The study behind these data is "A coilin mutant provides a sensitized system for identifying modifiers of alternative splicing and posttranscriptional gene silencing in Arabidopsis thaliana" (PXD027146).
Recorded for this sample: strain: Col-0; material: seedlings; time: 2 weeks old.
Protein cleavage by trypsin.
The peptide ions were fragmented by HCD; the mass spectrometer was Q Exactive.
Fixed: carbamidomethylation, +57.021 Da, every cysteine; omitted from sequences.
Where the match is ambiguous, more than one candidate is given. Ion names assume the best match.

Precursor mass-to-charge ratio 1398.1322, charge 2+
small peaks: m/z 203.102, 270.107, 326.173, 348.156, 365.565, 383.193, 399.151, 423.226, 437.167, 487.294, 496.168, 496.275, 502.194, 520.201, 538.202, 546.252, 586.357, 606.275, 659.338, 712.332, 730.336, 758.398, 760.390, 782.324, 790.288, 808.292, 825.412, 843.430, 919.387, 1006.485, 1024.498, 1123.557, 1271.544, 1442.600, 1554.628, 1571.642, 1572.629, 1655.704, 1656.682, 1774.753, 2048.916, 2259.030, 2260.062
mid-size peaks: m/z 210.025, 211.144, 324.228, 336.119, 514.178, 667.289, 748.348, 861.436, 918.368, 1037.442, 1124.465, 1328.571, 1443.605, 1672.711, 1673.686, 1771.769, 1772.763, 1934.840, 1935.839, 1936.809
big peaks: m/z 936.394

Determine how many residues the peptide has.
Peptide length = 25 residues.

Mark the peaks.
{"203.102": "b2", "211.144": "int. PL", "270.107": "int. GDP", "324.228": "int. PLI", "326.173": "int. DPL", "336.119": "int. YGD", "348.156": "b3-H2O", "383.193": "int. GDPL", "399.151": "int. PGDE", "423.226": "y3", "437.167": "int. TYGD", "487.294": "int. PLIY", "514.178": "int. PGDED", "520.201": "b5-H2O", "586.357": "int. PLIYV", "667.289": "y5", "730.336": "b7-H2O", "748.348": "b7", "782.324": "y6", "843.430": "b8-H2O", "861.436": "b8", "918.368": "y8-H2O", "936.394": "y8", "1006.485": "b9-H2O", "1024.498": "b9", "1037.442": "y9", "1123.557": "b10", "1124.465": "y10", "1271.544": "y11", "1328.571": "y12", "1442.600": "y13", "1554.628": "y14-NH3", "1571.642": "y14", "1672.711": "y15", "1771.769": "y16", "1772.763": "y16 iso1", "1934.840": "y17", "1935.839": "y17 iso1"}

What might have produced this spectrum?
TTYGDPLIYVTENGFSTPGDEDFEK
Estimated confidence: firm
Alternatives: none found

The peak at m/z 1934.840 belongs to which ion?
That peak, m/z 1934.840, is y17: the last 17 residues (YVTENGFSTPGDEDFEK), charge 1+.

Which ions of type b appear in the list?
b2, b7, b8, b9 and b10.

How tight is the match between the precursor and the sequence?
The deviation from the calculated m/z of 1398.1322 is 0.0 ppm.